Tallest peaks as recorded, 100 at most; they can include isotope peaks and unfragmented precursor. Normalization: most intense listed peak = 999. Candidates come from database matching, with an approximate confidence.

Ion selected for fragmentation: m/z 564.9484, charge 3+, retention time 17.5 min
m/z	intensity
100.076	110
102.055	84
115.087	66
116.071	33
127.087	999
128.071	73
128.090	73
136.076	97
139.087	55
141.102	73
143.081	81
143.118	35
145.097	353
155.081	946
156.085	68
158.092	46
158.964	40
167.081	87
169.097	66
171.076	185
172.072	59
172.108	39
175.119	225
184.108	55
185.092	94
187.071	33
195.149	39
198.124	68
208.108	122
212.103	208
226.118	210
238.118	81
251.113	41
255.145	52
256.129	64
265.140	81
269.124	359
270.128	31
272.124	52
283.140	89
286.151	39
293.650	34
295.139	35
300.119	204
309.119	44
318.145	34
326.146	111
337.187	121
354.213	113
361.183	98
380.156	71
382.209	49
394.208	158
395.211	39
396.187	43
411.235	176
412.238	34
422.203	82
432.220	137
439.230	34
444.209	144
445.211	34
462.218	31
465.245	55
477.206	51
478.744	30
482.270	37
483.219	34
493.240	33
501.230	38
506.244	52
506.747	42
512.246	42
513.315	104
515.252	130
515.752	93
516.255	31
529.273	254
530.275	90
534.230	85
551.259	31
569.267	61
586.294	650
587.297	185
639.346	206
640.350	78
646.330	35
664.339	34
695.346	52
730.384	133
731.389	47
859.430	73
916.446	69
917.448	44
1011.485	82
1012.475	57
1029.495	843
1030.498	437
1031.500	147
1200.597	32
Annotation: -
Hits: no reliable match
Measured neutral mass: 1691.823 Da

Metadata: The material is from Homo sapiens. The sample: material: anterior tibialis tendon; extract: interfascicular matrix (laser capture). Protein cleavage by trypsin. Run on Q Exactive.